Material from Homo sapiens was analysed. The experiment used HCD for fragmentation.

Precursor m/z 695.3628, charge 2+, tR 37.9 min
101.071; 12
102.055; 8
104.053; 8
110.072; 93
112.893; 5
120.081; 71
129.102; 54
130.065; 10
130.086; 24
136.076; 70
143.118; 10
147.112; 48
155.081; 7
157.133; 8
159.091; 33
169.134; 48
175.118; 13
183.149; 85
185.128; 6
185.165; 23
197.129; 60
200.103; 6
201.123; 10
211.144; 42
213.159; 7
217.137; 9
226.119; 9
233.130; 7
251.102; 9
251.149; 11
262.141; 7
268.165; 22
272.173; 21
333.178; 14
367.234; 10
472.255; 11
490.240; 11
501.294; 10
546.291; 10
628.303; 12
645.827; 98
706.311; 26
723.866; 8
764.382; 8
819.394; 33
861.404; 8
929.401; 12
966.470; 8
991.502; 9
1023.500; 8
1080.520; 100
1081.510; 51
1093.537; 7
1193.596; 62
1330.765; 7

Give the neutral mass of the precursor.
1388.711 Da, i.e. (m/z − 1.00728) × 2.

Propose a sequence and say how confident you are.
VPLGGFLC(+57.02)NVADK
Assignment confidence: firm

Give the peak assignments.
{"120.081": "Imm-F", "129.102": "y1-H2O", "130.086": "y1-NH3", "147.112": "y1", "169.134": "a2", "183.149": "PL-CO internal", "197.129": "b2", "211.144": "PL internal", "262.141": "y2", "268.165": "PLG internal", "333.178": "y3", "367.234": "b4", "472.255": "PLGGF internal", "546.291": "y5", "645.827": "y12++", "706.311": "y6", "819.394": "y7", "966.470": "y8", "1023.500": "y9", "1080.520": "y10", "1193.596": "y11"}

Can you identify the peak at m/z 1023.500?
Identity of m/z 1023.500: y9 - the last 9 residues (GFLCNVADK), charge 1+.

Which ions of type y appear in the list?
y1, y2, y3, y5, y6, y7, y8, y9, y10, y11 and y12.

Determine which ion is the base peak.
Peak at m/z 1080.520, assigned y10: the last 10 residues (GGFLCNVADK), charge 1+.